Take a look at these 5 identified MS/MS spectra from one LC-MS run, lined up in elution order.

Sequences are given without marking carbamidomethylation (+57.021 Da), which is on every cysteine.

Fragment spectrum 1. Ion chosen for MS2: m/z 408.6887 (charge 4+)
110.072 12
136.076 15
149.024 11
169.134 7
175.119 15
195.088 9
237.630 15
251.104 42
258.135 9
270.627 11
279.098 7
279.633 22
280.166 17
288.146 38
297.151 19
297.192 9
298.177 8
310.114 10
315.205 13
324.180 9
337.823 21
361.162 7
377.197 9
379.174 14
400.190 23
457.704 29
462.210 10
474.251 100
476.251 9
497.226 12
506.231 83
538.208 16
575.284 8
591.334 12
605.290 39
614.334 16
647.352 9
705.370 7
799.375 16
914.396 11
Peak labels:
ion	m/z
y1	175.119
y3	377.197
y4	474.251
y4++	237.630
y5	605.290
y7	799.375
y7++	400.190
y8	914.396
y8++	457.704
y9++	506.231
y9+++	337.823
b2	279.098
y9-H2O++	497.226
a2	251.104
int. GH	195.088
int. DGH	310.114
int. PDGHM	538.208
H immonium	110.072
Y immonium	136.076
Likeliest peptide: DYQTLPDGHMPAMR [0.99]
Mass error: +1.5 ppm | Share of listed intensity explained: 65%

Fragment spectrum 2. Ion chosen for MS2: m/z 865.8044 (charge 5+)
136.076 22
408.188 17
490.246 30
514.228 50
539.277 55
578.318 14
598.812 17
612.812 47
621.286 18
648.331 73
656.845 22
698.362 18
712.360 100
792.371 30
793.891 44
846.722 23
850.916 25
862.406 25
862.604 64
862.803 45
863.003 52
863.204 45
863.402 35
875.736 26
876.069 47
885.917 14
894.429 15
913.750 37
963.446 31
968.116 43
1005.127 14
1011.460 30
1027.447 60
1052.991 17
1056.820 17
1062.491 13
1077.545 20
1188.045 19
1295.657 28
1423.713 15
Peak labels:
ion	m/z
y4	490.246
y5	621.286
y7++	408.188
y9	1027.447
y9++	514.228
y22++	1188.045
y22+++	792.371
y23+++	846.722
y24+++	875.736
y25+++	913.750
b5	578.318
b10	1077.545
b10++	539.277
b11++	612.812
b12	1295.657
b12++	648.331
b13	1423.713
b13++	712.360
b14++	793.891
b15++	850.916
b16++	894.429
b29+++	1062.491
y9-CH4SO	963.446
b16-NH3++	885.917
parent-NH3^5	862.406
Y immonium	136.076
parent-NH3^5 M+1	862.604
parent-NH3^5 M+2	862.803
parent-NH3^5 M+3	863.003
y24+++ M+1	876.069
Likeliest peptide: NGLHRPVSTDFAQYNSYGDVSGGVRDYQTLPDGHMPAM(+15.99)R [0.85]; or none of these [0.15]
Mass error: +1.0 ppm | Share of listed intensity explained: 80%

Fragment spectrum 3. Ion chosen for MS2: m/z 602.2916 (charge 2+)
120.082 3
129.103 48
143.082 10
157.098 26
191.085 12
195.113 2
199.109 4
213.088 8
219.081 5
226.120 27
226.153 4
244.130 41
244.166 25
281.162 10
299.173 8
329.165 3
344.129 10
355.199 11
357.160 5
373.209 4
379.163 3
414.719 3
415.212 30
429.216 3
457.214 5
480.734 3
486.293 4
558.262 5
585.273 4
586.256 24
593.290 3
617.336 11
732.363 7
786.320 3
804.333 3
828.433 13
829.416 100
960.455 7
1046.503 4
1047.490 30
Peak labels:
ion	m/z
y2	244.166
y3	373.209
y4	486.293
y5	617.336
y6	732.363
y7	829.416
y7++	415.212
y8	960.455
y8++	480.734
y9	1047.490
b2	157.098
b3	244.130
y3-H2O	355.199
b3-H2O	226.120
b4-H2O	357.160
a2	129.103
parent-H2O++	593.290
int. SM-CO	191.085
int. PN(+0.98)	213.088
int. SM	219.081
int. MPN(+0.98)	344.129
int. PN(+0.98)ML	457.214
int. PN(+0.98)MLE	586.256
Likeliest peptide: GVSMPN(+0.98)MLEPK [0.99]
Mass error: +0.9 ppm | Share of listed intensity explained: 84%

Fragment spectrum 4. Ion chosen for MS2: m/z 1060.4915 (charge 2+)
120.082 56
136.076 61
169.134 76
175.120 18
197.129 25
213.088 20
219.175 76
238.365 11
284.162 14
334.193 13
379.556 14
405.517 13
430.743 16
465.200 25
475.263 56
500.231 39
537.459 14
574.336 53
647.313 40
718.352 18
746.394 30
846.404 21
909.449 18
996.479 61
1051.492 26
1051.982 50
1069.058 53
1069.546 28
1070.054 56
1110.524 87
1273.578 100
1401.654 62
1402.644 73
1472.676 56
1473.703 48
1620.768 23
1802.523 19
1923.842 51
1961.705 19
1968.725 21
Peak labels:
ion	m/z
y1	175.120
y5	475.263
y6	574.336
y8	746.394
y9	909.449
y10	996.479
y11	1110.524
y12	1273.578
y13	1401.654
y14	1472.676
b2	197.129
b3	284.162
b5	500.231
b6	647.313
b7	718.352
b8	846.404
a2	169.134
parent-NH3++	1051.492
F immonium	120.082
Y immonium	136.076
Likeliest peptide: PVSTDFAQYNSYGDVSGGVR with an M+1 precursor [0.90]
Share of listed intensity explained: 59%

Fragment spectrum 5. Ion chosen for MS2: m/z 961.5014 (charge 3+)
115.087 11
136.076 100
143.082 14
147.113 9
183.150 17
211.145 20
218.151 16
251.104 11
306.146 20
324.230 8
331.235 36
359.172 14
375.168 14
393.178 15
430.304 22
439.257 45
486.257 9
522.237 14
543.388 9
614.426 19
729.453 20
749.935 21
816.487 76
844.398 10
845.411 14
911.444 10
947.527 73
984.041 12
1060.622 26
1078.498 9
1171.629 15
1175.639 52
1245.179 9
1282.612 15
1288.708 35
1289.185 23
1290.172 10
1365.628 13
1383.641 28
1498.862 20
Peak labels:
ion	m/z
y1	147.113
y2	218.151
y3	331.235
y4	430.304
y5	543.388
y6	614.426
y7	729.453
y8	816.487
y9	947.527
y11	1175.639
y14	1498.862
y14++	749.935
y21++	1171.629
b2	143.082
b3	306.146
b4	393.178
b12	1383.641
b16++	911.444
b4-H2O	375.168
b5-H2O	522.237
b12-H2O	1365.628
a2	115.087
int. PL-CO	183.150
int. PL	211.145
int. YS	251.104
int. PLL	324.230
int. PLLD	439.257
Y immonium	136.076
Likeliest peptide: AAYSFYNVHTQTPLLDLMSDALVLAK with an M+1 precursor [0.90]
Share of listed intensity explained: 80%

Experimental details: The sample is from Homo sapiens. For digestion, trypsin was used. Peptide fragmentation: HCD.